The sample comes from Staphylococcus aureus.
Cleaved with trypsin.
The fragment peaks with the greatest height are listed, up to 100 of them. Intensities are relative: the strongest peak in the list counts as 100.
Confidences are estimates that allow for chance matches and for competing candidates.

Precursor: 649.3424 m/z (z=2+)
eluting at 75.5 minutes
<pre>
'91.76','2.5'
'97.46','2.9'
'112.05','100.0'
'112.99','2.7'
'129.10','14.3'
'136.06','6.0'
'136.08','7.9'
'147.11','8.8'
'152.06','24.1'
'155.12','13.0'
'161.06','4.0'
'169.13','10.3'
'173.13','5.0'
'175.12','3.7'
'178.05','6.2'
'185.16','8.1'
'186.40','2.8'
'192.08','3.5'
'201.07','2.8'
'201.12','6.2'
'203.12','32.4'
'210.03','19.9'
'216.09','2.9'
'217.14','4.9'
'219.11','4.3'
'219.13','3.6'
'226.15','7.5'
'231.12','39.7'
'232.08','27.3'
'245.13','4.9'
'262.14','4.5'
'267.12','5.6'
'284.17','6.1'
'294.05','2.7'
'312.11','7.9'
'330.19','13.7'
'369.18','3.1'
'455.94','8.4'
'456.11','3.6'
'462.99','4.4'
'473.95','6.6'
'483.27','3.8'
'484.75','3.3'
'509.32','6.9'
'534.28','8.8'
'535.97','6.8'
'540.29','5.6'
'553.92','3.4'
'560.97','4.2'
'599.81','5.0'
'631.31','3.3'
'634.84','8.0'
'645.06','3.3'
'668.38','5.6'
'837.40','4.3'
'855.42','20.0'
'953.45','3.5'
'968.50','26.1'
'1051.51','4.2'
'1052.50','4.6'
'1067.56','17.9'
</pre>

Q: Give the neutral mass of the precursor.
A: Using (m/z − 1.00728) × 2, the mass is 1296.670 Da.

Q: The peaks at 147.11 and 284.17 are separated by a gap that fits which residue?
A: Spacing 137.06 -> histidine (H), residue mass 137.06.

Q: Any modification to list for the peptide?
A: No.

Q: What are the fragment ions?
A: 129.10 [y1-18] | 147.11 [y1] | 203.12 [a2] | 231.12 [b2] | 284.17 [y2] | 330.19 [b3] | 484.75 [y8^2+] | 509.32 [y4] | 534.28 [y9^2+] | 599.81 [y10^2+] | 837.40 [y7-18] | 855.42 [y7] | 968.50 [y8] | 1067.56 [y9]

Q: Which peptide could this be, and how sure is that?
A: VMVICENPKHK - 0.99

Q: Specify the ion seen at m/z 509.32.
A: The ion y4 accounts for m/z 509.32: the last 4 residues (PKHK), charge 1+.

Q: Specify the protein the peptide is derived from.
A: Large ribosomal subunit protein bL36 (rpmJ, P66298), residues 23 to 33.

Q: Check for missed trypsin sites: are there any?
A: Total missed: 1 (after K9).

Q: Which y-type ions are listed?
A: y1, y2, y4, y7, y8, y9 and y10.